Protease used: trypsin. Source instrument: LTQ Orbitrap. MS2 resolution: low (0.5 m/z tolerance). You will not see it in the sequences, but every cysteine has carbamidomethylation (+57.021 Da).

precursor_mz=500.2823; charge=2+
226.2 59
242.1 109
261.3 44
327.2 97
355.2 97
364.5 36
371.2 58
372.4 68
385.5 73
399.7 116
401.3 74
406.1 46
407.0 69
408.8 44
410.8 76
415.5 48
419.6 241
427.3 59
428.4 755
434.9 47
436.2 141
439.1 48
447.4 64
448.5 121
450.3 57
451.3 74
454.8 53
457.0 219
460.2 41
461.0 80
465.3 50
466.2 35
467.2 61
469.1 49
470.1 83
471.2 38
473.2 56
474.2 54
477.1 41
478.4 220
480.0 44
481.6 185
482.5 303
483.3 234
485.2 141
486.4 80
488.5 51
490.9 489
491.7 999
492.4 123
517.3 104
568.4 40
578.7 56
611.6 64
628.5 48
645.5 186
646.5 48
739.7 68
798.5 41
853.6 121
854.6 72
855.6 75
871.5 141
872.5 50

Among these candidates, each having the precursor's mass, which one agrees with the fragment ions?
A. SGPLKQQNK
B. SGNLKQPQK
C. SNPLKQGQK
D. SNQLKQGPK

Which one? A, SGPLKQQNK.

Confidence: 99%
Identified fragments: 517.3 y4; 645.5 y5; 855.6 y7; 428.4 y7^2+; 457.0 y8^2+; 242.1 b3; 355.2 b4; 853.6 b8; 371.2 y3-H2O; 465.3 b5-H2O; 327.2 a4; 491.7 p-H2O^2+; 646.5 y5 iso1; 854.6 b8 iso1